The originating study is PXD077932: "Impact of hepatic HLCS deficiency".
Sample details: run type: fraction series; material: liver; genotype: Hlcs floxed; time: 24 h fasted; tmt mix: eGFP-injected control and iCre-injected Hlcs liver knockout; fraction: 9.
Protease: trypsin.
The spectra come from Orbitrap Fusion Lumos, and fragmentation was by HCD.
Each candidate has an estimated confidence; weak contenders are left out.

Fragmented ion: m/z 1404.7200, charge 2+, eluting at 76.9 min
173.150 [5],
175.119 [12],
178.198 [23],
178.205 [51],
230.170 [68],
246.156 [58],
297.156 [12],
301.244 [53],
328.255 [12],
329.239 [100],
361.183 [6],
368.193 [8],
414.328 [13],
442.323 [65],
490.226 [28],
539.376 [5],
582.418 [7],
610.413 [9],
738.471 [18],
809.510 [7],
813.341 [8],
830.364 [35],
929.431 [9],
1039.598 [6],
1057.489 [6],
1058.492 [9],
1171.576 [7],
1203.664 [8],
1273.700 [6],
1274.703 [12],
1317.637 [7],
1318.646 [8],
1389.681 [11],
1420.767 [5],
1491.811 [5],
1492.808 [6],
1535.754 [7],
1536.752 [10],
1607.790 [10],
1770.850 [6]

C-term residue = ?
Arginine, i.e. R.

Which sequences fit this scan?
{"(tmt)-VLPAQATEYAFAFIQVPQDEDAR": "secure, 99%"}

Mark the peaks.
175.119: y1; 230.170: whole tag; 246.156: y2; 297.156: int. PAQ; 301.244: a1; 329.239: b1; 361.183: y3; 368.193: int. PAQA; 414.328: a2; 442.323: b2; 490.226: y4; 539.376: b3; 582.418: a4; 610.413: b4; 738.471: b5; 809.510: b6; 813.341: y7-NH3; 830.364: y7; 929.431: y8; 1039.598: b8; 1057.489: y9; 1273.700: b10; 1317.637: y11; 1318.646: y11+i; 1420.767: b11; 1491.811: b12; 1492.808: b12+i; 1535.754: y13; 1536.752: y13+i

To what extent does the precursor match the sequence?
Taking 1404.7239 as the calculated m/z, the error equals -2.8 ppm.

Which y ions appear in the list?
y1, y2, y3, y4, y7, y8, y9, y11 and y13.

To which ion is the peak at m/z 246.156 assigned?
Ion: y2. m/z: 246.156. Corresponds to the last 2 residues (AR), charge 1+.